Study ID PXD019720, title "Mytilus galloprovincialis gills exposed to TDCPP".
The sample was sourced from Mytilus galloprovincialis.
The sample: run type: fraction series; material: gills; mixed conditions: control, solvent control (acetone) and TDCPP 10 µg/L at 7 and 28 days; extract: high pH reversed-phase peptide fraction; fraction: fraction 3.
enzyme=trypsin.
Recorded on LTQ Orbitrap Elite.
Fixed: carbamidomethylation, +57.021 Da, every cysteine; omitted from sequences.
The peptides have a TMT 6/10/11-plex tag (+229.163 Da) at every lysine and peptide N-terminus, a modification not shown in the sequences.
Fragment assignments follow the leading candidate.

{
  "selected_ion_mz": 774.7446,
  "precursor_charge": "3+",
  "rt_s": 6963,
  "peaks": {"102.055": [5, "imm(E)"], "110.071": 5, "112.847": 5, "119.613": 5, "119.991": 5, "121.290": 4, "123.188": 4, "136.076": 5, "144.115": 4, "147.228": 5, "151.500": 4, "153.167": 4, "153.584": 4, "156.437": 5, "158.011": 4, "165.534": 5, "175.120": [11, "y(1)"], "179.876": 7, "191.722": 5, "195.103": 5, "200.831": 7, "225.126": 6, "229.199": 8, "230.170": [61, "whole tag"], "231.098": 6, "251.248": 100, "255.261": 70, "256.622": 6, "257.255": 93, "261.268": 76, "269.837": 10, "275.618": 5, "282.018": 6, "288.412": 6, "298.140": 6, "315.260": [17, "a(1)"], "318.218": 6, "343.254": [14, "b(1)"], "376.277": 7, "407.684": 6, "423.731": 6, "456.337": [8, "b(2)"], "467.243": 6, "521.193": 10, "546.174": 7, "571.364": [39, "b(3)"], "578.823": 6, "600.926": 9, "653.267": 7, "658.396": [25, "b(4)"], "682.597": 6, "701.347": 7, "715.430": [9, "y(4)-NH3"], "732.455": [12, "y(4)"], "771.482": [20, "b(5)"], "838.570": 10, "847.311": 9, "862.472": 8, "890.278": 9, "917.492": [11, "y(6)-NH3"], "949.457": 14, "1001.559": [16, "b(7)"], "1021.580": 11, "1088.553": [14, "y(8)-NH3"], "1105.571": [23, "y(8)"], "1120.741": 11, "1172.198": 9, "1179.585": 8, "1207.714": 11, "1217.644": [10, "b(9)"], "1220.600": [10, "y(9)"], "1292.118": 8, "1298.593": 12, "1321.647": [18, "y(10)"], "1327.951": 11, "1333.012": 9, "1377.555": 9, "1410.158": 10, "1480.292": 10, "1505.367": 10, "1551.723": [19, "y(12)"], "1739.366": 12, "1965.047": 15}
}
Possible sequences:
#1 ILDSITETDGNSDEAKR, probability 99%
Elemental formula: C91[13C]8H166N24[15N]2O37; Calculated monoisotopic mass: 2321.2116 Da; Matched intensity: 30%; Cleavages seen: 10 of 16; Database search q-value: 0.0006; Protein match: Polycystin 2 (MGAL_10B002191, A0A8B6EJ51); Precursor neutral mass: 2321.212 Da